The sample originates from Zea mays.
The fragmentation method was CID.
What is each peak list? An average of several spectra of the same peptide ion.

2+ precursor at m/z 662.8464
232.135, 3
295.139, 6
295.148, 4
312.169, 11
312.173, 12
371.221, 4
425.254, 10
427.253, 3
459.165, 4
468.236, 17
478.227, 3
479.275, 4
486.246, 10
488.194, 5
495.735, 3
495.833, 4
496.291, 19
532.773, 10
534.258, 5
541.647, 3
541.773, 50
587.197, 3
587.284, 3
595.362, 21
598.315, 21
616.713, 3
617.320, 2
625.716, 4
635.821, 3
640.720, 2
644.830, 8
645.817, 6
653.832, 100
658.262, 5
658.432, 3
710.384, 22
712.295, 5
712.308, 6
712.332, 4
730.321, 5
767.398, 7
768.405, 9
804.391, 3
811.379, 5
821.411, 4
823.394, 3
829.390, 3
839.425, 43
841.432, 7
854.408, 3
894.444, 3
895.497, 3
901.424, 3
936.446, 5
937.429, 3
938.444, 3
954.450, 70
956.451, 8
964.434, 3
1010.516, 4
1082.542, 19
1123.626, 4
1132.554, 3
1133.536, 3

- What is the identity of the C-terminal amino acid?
  Arginine, symbol R.

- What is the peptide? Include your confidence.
  ELKDEDVALHR
Estimated probability: 0.99

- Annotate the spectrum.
  295.15 is y2-NH3, 312.17 is y2, 371.22 is b3, 425.25 is y3, 459.17 is int. DEDV, 468.24 is b4-H2O, 486.25 is b4, 488.19 is int. KDED, 496.29 is y4, 532.77 is y9-H2O²⁺, 541.77 is y9²⁺, 595.36 is y5, 598.32 is y10²⁺, 653.83 is prec-H2O²⁺, 710.38 is y6, 712.31 is b6-H2O, 730.32 is b6, 811.38 is b7-H2O, 821.41 is y7-H2O, 829.39 is b7, 839.43 is y7, 936.45 is y8-H2O, 937.43 is y8-NH3, 938.44 is y8-NH3 isotope, 954.45 is y8, 1082.54 is y9, 1132.55 is b10-H2O, 1133.54 is b10-NH3